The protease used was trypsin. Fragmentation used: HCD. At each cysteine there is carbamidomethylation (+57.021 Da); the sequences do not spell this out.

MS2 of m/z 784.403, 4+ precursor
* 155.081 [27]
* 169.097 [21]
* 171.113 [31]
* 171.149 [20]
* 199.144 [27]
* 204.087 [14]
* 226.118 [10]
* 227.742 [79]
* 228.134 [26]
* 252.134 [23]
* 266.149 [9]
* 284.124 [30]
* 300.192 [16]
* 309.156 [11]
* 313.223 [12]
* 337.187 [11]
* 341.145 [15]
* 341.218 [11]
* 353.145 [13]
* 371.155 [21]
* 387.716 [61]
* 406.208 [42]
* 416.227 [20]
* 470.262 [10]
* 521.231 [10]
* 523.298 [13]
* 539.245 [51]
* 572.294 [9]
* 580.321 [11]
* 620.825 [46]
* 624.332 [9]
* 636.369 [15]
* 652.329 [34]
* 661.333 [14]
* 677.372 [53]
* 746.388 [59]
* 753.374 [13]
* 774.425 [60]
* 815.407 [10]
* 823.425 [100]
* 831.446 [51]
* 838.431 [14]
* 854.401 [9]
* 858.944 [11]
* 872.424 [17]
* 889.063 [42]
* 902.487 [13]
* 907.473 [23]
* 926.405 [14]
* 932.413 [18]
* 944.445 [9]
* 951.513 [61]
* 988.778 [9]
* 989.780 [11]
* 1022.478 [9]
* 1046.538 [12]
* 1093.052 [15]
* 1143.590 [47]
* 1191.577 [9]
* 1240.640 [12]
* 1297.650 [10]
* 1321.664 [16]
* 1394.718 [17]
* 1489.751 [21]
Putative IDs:
1. VVTPPAASDIPADSPAPGPPGPPGSAGPPGPPGPR, 99%
Modifications: none | Matched intensity: 69% | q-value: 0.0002 | Measured neutral mass: 3133.583 Da | Residues whose order the peaks leave open: P4-A7, S8-D9, P11-S14, P17-G18, P20-G21, G24-S25, P31-R35
Assigned peaks: internal PG (155.081); internal PA (169.097); a2 (171.149); b2 (199.144); internal APG (226.118); internal PGP (252.134); internal PPA (266.149); internal PAD (284.124); b3 (300.192); internal GPPG (309.156); internal PPAA (337.187); internal PADS (371.155); y8^2 (387.716); internal PGPPG (406.208); y9^2 (416.227); y5 (523.298); internal PPAASD (539.245); y13^2 (572.294); y6 (580.321); y14^2 (620.825); b7 (636.369); y7 (677.372); y17^2 (746.388); y8 (774.425); y19^2 (823.425); y9 (831.446); b9 (838.431); y20^2 (858.944); y10 (902.487); y21^2 (907.473); b10 (951.513); y12 (1046.538); y13 (1143.590); y14 (1240.640); b14 (1321.664); y16 (1394.718); b16 (1489.751)